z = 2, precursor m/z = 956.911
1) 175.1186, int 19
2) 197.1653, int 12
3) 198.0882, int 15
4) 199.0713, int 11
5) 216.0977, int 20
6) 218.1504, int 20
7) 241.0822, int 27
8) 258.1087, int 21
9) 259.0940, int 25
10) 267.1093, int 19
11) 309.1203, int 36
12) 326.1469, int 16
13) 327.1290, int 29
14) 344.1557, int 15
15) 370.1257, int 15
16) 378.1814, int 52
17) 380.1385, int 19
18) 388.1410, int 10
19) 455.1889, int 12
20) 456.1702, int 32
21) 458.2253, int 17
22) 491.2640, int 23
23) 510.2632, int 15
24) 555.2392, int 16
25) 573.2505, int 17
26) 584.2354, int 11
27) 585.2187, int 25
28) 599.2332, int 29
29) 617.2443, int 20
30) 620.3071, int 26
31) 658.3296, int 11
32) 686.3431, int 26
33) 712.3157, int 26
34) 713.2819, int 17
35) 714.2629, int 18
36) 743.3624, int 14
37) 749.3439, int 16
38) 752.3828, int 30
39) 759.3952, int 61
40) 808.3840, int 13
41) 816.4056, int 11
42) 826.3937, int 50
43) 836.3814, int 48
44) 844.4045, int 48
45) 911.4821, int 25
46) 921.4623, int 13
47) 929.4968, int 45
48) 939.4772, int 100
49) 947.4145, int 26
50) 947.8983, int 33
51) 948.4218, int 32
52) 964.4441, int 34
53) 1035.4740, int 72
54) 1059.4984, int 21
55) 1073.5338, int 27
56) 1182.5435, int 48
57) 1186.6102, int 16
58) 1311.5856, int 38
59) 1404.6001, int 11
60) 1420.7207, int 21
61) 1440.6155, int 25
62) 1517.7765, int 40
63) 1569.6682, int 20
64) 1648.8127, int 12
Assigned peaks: 198.09 b(2)-H2O, 199.07 b(2)-NH3, 216.10 b(2), 218.15 y(2), 241.08 EE-H2O internal, 258.11 QE internal, 259.09 EE internal, 326.15 b(3)-H2O, 327.13 b(3)-NH3, 344.16 b(3), 378.18 y(3), 455.19 b(4)-H2O, 456.17 b(4)-NH3, 491.26 y(4), 584.24 b(5)-H2O, 585.22 b(5)-NH3, 620.31 y(5), 714.26 b(6)-NH3, 749.34 y(6), 836.38 y(7), 947.41 y(8)-NH3, 947.90 parent-H2O²⁺, 964.44 y(8), 1035.47 y(9), 1182.54 y(10), 1311.59 y(11), 1440.62 y(12), 1569.67 y(13)
First choice: QSQEEEFAQSEELC(+57.02)AK
Confidence: 99%
Modifications: carbamidomethylation on C14 | Bond coverage: 13 of 15 | Protein match: Drebrin (DBN1, Q16643) | Location: 600-615 | Protein's organism: Homo sapiens | Measured neutral mass: 1911.807 Da | Residues the ladder does not order: Q1-S2, A15-K16

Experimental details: The sample was prepared from Homo sapiens. Sample conditions: strain: HEK293T; material: cells; genotype: overexpression of GFP-USF2; treatment: GFP-Trap pull-down (bait GFP-USF2); extract: GFP-Trap eluate. The digesting enzyme was trypsin. Mass spectrometer: Orbitrap Exploris 240. Fragmentation method: HCD.